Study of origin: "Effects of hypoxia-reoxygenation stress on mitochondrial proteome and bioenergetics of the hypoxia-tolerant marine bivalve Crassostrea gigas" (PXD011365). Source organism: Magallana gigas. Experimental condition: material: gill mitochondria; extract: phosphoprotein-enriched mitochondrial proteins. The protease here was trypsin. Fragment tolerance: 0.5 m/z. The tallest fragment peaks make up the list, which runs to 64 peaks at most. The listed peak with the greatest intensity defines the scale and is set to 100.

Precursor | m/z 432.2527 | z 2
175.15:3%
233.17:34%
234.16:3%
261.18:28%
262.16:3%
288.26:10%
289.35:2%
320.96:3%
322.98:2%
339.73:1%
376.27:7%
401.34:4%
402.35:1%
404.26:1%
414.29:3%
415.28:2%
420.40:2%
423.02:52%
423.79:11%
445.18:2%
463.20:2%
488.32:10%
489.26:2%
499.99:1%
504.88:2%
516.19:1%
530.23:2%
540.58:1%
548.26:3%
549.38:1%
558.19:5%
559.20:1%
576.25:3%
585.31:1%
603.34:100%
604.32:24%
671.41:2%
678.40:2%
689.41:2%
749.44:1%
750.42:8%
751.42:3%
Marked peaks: 175.15 y1 +R, 288.26 y2 +L, 401.34 y3 +L, 488.32 y4 +S, 603.34 y5 +D, 750.42 y6 +F, 261.18 b2 +LF, 376.27 b3 +D, 463.20 b4 +S, 576.25 b5 +L, 689.41 b6 +L, 233.17 a2, 548.26 a5, 423.02 parent-H2O 2+, 402.35 y3 isotope, 489.26 y4 isotope, 604.32 y5 isotope, 751.42 y6 isotope
Peptide call: LFDSLLR
Probability correct: 95%
Monoisotopic mass: 862.4913 Da
Precursor error: -0.5 ppm
Explained intensity: 84%
Backbone bonds with an ion: 6 of 6
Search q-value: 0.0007
Neutral mass: 862.491 Da